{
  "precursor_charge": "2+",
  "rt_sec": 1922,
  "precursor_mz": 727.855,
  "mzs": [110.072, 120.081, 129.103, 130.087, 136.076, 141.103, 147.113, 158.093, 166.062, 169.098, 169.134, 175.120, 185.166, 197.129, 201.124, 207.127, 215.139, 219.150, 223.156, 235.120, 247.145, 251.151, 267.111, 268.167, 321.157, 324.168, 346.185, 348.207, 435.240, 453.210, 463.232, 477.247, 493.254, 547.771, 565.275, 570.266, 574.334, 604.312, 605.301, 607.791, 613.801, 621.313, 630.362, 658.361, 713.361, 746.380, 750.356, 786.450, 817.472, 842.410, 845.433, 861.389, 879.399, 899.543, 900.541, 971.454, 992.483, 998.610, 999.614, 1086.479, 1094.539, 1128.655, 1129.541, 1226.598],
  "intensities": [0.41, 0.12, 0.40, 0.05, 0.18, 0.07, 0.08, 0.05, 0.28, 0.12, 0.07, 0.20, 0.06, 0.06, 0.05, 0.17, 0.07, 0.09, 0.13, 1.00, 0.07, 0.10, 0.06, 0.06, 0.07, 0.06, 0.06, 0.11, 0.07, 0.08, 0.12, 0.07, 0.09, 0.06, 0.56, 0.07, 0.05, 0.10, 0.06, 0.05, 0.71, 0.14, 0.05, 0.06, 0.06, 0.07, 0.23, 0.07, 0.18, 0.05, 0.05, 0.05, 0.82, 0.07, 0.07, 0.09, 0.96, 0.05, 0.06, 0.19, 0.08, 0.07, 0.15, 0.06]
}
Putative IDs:
  LDPHIEEQFGGGR: 0.70
  LDPHLEEQFGGGR: 0.30
Measured neutral mass: 1453.695 Da
Ion assignments, assuming the first:
| m/z | ion |
|---|---|
| 110.072 | Imm-H |
| 120.081 | Imm-F |
| 158.093 | y1-NH3 |
| 175.120 | y1 |
| 201.124 | a2 |
| 207.127 | int(PH-CO) |
| 223.156 | int(HI-CO) |
| 235.120 | int(PH) |
| 251.151 | int(HI) |
| 346.185 | y4 |
| 348.207 | int(PHI) |
| 435.240 | a4 |
| 463.232 | b4 |
| 477.247 | int(PHIE) |
| 493.254 | y5 |
| 565.275 | y10²⁺ |
| 613.801 | y11²⁺ |
| 621.313 | y6 |
| 750.356 | y7 |
| 861.389 | y8-H2O |
| 879.399 | y8 |
| 992.483 | y9 |
| 1129.541 | y10 |
| 1226.598 | y11 |

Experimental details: Proteolysis: trypsin. Fragmented using HCD.